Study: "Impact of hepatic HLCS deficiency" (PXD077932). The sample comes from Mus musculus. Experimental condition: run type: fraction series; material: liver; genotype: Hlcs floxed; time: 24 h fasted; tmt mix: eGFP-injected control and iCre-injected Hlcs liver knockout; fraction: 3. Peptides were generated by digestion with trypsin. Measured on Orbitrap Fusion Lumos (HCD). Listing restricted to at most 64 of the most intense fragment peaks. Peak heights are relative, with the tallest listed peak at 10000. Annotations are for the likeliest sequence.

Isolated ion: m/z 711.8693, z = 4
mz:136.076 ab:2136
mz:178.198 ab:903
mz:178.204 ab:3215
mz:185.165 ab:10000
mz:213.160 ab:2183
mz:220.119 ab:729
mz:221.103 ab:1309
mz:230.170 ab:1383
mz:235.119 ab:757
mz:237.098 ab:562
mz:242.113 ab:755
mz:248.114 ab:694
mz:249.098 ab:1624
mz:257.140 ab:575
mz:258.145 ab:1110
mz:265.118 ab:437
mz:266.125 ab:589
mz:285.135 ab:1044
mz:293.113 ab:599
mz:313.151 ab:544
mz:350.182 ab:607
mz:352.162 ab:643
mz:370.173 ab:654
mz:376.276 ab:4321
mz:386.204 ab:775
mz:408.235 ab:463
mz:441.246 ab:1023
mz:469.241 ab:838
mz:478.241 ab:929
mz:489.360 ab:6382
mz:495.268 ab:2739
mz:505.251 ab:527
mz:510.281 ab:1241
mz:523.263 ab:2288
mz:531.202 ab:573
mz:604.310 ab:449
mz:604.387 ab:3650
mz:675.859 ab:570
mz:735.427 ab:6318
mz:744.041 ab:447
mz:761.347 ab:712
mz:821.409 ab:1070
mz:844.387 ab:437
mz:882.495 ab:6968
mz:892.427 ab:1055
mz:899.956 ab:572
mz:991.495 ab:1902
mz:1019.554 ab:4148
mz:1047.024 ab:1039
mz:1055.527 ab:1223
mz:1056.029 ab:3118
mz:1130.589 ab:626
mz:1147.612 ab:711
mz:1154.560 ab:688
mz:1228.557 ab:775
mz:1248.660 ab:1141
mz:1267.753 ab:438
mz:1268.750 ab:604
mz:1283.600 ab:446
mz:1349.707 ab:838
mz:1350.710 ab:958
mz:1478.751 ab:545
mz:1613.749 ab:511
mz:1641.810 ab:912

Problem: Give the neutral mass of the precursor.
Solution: Evaluating 4 × (m/z − 1.00728) gives 2843.448 Da.

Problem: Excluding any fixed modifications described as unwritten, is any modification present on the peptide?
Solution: Yes (a TMT 6/10/11-plex tag on K24).

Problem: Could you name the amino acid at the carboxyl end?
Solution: Lysine, K.

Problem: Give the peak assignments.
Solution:
mz,ion
376.276,y1 +K[+229.1629]
489.360,y2 +I
604.387,y3 +D
882.495,y5 +FM
1019.554,y6 +H
510.281,y6^2
1147.612,y7 +Q
1248.660,y8 +T
1349.707,y9 +T
1478.751,y10 +E
1641.810,y11 +Y
821.409,y11^2
213.160,b2 +LV
1055.527,b20^2
1130.589,y7-17
185.165,a2
235.119,int. HP
242.113,int. PGS
257.140,int. HF-28
258.145,int. SGI
265.118,int. YE-28
266.125,int. QH
285.135,int. HF
293.113,int. YE
313.151,int. PGSA
370.173,int. PGSAG
386.204,int. SGIQ
469.241,int. PGSAGV
531.202,int. HFMD
136.076,Y immonium
230.170,tag ion
1350.710,y9 13C

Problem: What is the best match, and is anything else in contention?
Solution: LVSGIQHPGSAGVYETTQHFMDIK[+229.1629] (99%)

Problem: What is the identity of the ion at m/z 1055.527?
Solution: Identity of m/z 1055.527: b20^2 - the first 20 residues (LVSGIQHPGSAGVYETTQHF), charge 2+.

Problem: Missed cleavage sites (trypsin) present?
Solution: No, none.

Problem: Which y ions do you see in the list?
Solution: y1, y2, y3, y5, y6, y7, y8, y9, y10 and y11.

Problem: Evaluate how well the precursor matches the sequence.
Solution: With a calculated m/z of 711.8693, the error comes to +0.1 ppm.